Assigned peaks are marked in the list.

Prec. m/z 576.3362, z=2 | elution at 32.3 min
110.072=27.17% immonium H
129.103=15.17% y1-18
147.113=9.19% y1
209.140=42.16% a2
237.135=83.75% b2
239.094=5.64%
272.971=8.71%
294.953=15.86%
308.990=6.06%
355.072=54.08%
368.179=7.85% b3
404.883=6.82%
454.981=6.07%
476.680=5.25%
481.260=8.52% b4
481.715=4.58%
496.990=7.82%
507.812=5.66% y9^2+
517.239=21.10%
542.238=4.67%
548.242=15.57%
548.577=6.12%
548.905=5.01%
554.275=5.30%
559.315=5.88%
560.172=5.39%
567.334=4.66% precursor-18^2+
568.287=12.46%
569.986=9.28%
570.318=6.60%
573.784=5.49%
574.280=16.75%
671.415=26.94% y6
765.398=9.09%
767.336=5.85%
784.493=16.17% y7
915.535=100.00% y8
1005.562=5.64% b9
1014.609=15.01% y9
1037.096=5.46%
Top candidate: HVMLPKDIAK, probability 0.98
Modifications: none
Matched intensity: 59%
Bond coverage: 5 of 9
Measured neutral mass: 1150.658 Da

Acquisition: Species of origin: Homo sapiens. Digestion enzyme: trypsin. Dissociation method: HCD.